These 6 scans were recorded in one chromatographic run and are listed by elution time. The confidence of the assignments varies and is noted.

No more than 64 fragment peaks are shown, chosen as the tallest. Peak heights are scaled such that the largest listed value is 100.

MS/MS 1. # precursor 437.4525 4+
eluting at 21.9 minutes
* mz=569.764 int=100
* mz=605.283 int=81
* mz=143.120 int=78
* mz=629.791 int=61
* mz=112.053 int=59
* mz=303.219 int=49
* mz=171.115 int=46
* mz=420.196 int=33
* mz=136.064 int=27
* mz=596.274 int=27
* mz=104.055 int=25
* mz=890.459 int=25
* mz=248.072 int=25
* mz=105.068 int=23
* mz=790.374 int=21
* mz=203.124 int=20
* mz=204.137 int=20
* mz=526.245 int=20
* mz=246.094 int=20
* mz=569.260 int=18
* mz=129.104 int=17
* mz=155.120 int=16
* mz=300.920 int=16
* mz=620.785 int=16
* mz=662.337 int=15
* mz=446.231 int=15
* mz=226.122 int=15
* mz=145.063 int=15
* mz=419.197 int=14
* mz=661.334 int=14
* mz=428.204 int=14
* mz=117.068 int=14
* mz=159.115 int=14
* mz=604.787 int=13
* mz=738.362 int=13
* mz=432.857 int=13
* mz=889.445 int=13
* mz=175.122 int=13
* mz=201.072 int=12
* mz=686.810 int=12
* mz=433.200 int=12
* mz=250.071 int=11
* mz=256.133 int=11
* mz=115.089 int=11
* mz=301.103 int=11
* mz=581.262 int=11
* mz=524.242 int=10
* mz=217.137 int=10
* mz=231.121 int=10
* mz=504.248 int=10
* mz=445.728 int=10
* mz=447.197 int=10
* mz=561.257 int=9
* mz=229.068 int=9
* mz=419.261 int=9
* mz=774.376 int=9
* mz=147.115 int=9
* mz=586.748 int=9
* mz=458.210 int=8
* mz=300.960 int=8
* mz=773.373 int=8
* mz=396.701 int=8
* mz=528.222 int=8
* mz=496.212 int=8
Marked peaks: 147.115 y1+, 204.137 y2+, 504.248 y6+, 738.362 y8+, 524.242 y10++, 581.262 y11++, 629.791 y12++, 420.196 y12+++, 686.810 y13++, 458.210 y13+++, 145.063 b2+, 129.104 y1-H2O+, 620.785 y12-H2O++, 226.122 b3-H2O+, 496.212 b9-H2O++, 117.068 a2+, 104.055 imm(M)
Ranked matches:
1) GSVMNPNDH[Carbamidomethyl]PHGGGEGK	likely, 65%

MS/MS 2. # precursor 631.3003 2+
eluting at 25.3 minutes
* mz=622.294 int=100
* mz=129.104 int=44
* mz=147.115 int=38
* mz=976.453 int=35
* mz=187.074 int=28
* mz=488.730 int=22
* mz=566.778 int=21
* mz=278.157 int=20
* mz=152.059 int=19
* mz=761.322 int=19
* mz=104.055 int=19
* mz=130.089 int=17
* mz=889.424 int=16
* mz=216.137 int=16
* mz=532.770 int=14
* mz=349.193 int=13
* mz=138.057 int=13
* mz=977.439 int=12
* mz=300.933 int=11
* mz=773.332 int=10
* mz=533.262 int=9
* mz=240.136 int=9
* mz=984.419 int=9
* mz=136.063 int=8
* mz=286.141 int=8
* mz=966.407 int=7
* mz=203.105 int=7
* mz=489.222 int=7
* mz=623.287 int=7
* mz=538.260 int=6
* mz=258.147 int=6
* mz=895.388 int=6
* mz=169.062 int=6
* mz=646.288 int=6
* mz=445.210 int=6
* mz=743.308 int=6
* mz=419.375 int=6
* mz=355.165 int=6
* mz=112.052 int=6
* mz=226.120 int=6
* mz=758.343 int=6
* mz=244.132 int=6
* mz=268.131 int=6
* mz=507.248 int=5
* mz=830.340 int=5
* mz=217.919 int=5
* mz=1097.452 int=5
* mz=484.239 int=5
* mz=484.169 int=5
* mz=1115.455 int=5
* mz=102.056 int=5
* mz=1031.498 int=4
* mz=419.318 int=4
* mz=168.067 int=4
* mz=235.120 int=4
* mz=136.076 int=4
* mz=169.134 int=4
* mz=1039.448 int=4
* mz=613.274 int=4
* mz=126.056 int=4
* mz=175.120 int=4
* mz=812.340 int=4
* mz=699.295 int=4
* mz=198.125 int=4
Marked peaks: 147.115 y1+, 278.157 y2+, 349.193 y3+, 646.288 y6+, 761.322 y7+, 889.424 y8+, 445.210 y8++, 976.453 y9+, 488.730 y9++, 538.260 y10++, 566.778 y11++, 187.074 b2+, 286.141 b3+, 984.419 b10+, 1115.455 b11+, 129.104 y1-H2O+, 130.089 y1-NH3+, 743.308 y7-H2O+, 169.062 b2-H2O+, 268.131 b3-H2O+, 355.165 b4-H2O+, 484.239 b5-NH3+, 895.388 b9-H2O+, 966.407 b10-H2O+, 1097.452 b11-H2O+, 102.056 a1+, 258.147 a3+, 622.294 precursor-H2O++, 198.125 internal-SK-H2O, 216.137 internal-SK, 244.132 internal-KD, 104.055 imm(M)
Ranked matches:
1) EGVSKDD[Dehydrated]AEAMK	possible, 55%
2) EGVSKDDAE[Dehydrated]AMK	unlikely, 25%
3) EGVSKD[Dehydrated]DAEAMK	unlikely, 10%
The doubt is over which residue is modified.

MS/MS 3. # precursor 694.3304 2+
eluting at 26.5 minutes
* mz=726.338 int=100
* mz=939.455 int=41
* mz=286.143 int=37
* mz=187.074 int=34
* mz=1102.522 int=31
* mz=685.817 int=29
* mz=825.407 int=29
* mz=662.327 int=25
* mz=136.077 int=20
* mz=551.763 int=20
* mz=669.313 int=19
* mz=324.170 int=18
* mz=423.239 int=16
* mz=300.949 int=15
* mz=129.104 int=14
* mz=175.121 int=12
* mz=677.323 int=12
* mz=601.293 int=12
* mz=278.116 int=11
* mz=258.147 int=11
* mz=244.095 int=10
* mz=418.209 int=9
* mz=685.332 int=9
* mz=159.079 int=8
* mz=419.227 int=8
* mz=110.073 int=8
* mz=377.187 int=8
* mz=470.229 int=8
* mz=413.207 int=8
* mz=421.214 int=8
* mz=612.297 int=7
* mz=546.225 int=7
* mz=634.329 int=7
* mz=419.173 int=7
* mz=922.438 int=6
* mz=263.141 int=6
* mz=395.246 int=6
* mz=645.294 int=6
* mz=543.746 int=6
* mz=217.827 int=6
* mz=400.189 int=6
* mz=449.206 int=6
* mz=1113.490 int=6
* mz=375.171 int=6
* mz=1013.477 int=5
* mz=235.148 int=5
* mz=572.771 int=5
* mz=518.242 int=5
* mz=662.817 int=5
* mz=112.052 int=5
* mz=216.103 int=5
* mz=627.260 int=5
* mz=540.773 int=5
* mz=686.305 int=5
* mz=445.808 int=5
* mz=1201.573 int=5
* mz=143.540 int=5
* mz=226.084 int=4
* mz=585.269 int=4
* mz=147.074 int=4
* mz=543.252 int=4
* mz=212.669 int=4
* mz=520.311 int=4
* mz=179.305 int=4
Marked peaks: 175.121 y1+, 418.209 y3+, 612.297 y4+, 669.313 y5+, 726.338 y6+, 825.407 y7+, 413.207 y7++, 939.455 y8+, 470.229 y8++, 1102.522 y9+, 551.763 y9++, 1201.573 y10+, 601.293 y10++, 187.074 b2+, 286.143 b3+, 449.206 b4+, 662.327 b6+, 922.438 y8-NH3+, 543.252 y9-NH3++, 546.225 b5-NH3+, 645.294 b6-NH3+, 159.079 a2+, 258.147 a3+, 421.214 a4+, 634.329 a6+, 685.332 precursor-H2O++, 685.817 precursor-NH3++, 216.103 internal-NE-CO, 226.084 internal-NE-H2O, 235.148 internal-VY-CO, 244.095 internal-NE, 263.141 internal-VY, 278.116 internal-YN, 377.187 internal-VYN, 110.073 imm(H), 136.077 imm(Y)
Ranked matches:
1) GEVYNVGGH[Carbamidomethyl]NER	likely, 75%

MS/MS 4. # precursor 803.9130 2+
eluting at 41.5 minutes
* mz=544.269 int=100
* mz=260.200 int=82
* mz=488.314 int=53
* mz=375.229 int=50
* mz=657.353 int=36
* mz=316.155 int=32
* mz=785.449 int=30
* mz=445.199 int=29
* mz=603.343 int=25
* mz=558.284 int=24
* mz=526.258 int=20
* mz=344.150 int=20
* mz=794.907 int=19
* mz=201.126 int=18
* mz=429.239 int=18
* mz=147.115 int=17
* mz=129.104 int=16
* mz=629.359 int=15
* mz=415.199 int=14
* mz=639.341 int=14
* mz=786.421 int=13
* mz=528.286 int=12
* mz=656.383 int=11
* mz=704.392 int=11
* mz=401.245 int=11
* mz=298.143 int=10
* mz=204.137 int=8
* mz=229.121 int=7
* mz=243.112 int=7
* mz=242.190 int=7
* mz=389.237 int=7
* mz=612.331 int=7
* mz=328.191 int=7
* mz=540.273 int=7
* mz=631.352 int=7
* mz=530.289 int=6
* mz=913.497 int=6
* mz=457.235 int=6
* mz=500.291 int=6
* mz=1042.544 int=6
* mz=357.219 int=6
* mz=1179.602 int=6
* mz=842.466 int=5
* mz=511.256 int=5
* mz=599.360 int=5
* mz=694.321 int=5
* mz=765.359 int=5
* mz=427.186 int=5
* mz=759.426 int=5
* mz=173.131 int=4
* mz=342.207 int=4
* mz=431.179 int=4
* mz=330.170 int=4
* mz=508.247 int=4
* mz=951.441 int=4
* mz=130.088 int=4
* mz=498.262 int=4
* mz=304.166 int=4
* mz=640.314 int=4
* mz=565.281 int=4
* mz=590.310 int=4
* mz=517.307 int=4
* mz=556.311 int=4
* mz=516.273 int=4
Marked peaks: 147.115 y1+, 204.137 y2+, 599.360 y6+, 656.383 y7+, 842.466 y8+, 913.497 y9+, 1042.544 y10+, 1179.602 y11+, 590.310 y11++, 565.281 b5+, 694.321 b6+, 765.359 b7+, 951.441 b8+, 129.104 y1-H2O+, 130.088 y1-NH3+, 639.341 y7-NH3+, 544.269 b10-H2O++, 794.907 precursor-H2O++
Ranked matches:
1) QGIQ[Deamidated]HEAWGPLGQGK	likely, 75%
2) Q[Deamidated]GIQHEAWGPLGQGK	unlikely, 15%
The doubt is over which residue is modified.

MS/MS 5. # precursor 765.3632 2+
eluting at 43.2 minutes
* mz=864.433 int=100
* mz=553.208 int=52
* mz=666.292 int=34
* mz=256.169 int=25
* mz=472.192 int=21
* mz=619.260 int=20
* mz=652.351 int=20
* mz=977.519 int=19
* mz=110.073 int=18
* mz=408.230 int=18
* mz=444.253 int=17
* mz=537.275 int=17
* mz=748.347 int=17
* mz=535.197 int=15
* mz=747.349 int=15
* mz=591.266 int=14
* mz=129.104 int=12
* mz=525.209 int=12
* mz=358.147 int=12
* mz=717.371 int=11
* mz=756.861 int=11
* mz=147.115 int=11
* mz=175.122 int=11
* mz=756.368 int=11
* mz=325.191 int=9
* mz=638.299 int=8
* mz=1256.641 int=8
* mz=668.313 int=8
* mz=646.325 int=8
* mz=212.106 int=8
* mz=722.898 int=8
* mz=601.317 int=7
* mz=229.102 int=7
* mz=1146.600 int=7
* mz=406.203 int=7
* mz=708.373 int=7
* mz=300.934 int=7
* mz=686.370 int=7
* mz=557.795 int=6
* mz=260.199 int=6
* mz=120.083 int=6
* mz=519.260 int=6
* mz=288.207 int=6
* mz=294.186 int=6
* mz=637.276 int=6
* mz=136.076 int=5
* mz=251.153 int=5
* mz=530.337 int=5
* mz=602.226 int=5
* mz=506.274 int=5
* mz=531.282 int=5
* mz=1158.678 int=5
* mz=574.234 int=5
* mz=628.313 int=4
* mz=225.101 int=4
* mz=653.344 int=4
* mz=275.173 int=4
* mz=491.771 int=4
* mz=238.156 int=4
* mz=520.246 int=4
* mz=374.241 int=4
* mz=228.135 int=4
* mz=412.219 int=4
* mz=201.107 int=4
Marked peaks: 175.122 y1+, 652.351 y6+, 864.433 y8+, 977.519 y9+, 557.795 y10++, 553.208 b5+, 666.292 b6+, 535.197 b5-H2O+, 525.209 a5+, 638.299 a6+, 110.073 imm(H), 120.083 imm(F)
Ranked matches:
1) [Formyl]-NGESHLPDGSFSVR	unlikely, 35%

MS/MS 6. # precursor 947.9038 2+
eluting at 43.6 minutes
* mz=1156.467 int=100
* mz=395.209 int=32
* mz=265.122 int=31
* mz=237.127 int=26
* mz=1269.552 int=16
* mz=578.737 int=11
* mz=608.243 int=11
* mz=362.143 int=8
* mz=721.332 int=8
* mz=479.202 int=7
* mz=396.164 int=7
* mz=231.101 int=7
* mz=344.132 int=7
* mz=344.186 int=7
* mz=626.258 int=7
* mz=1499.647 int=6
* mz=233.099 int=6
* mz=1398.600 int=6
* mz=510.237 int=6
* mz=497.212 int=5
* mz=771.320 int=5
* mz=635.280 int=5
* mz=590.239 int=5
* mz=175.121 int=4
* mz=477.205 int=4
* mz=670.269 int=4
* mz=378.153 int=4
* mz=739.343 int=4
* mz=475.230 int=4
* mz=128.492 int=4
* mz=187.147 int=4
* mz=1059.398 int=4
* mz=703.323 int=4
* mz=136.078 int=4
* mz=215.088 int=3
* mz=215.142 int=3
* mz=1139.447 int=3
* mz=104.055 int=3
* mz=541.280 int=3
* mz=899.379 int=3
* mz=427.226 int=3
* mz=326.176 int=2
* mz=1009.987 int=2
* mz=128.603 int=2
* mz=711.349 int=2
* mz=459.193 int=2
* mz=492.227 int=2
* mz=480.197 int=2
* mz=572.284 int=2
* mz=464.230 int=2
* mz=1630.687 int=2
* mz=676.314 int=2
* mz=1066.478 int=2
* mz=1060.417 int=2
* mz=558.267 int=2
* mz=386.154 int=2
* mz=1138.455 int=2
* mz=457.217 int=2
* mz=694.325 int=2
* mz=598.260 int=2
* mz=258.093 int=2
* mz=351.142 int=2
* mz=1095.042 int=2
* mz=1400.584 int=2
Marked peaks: 175.121 y1+, 395.209 y3+, 510.237 y4+, 670.269 y5+, 771.320 y6+, 899.379 y7+, 1156.467 y9+, 578.737 y9++, 1269.552 y10+, 635.280 y10++, 1398.600 y11+, 1499.647 y12+, 1630.687 y13+, 265.122 b2+, 396.164 b3+, 497.212 b4+, 626.258 b5+, 739.343 b6+, 492.227 y4-H2O+, 1138.455 y9-H2O+, 1139.447 y9-NH3+, 378.153 b3-H2O+, 479.202 b4-H2O+, 608.243 b5-H2O+, 721.332 b6-H2O+, 237.127 a2+, 598.260 a5+, 711.349 a6+, 215.088 internal-MT-H2O, 231.101 internal-TE, 233.099 internal-MT, 258.093 internal-PC[Carbamidomethyl], 326.176 internal-TEL-H2O, 344.132 internal-MTE-H2O, 344.186 internal-TEL, 362.143 internal-MTE, 386.154 internal-PC[Carbamidomethyl]Q, 475.230 internal-MTEL, 104.055 imm(M), 136.078 imm(Y)
Ranked matches:
1) TYMTELPC[Carbamidomethyl]QTC[Carbamidomethyl]N[Deamidated]GYR	confident, 99%
Precursor error: +12.4 ppm
Intensity explained: 86%
Bonds covered: 11 of 14
Order taken from the database: T1-Y2, P7-C8, G13-Y14

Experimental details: Conditions of this sample: material: bacterial cells; medium: meat simulation medium; time: exponential growth phase. The digesting enzyme was trypsin. The measurements used Q Exactive HF-X as the mass spectrometer and HCD for fragmentation.